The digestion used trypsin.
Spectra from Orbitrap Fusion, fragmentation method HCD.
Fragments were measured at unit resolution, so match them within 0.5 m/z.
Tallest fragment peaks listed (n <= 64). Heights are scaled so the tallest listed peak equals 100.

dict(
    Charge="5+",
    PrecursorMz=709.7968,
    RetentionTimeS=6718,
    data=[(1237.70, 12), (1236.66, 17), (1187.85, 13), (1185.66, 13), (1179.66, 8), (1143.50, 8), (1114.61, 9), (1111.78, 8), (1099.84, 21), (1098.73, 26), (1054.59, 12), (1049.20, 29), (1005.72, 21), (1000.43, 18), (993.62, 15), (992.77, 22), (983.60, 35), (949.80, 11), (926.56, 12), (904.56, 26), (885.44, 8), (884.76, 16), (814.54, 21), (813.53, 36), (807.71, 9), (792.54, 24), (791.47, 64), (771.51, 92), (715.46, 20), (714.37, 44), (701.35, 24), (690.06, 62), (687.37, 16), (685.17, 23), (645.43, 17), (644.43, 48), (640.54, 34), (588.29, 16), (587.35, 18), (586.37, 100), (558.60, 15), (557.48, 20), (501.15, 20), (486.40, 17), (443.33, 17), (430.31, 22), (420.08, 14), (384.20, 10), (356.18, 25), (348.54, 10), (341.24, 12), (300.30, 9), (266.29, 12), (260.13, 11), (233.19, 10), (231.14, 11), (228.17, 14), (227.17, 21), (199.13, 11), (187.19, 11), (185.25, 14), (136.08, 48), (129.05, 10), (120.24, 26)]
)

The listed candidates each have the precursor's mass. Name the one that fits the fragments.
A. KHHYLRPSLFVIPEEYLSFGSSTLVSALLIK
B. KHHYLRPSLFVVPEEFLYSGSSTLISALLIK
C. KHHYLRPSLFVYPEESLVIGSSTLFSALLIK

KHHYLRPSLFVYPEESLVIGSSTLFSALLIK, candidate C. The b and y ions that match come to 11 for A, 11 for B and 20 for C.

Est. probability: 99%
Peak identities: 260.13 -> y2, 187.19 -> y3++, 486.40 -> y4, 557.48 -> y5, 644.43 -> y6, 791.47 -> y7, 904.56 -> y8, 1005.72 -> y9, 1179.66 -> y11, 1236.66 -> y12, 266.29 -> b2, 640.54 -> b10++, 690.06 -> b11++, 771.51 -> b12++, 884.76 -> b14++, 992.77 -> b16++, 1049.20 -> b17++, 1098.73 -> b18++, 129.05 -> y1-H2O, 356.18 -> y3-NH3, 1114.61 -> b9-H2O, 983.60 -> b16-H2O++, 120.24 -> immonium F, 136.08 -> immonium Y, 645.43 -> y6 13C, 792.54 -> y7 13C, 1237.70 -> y12 13C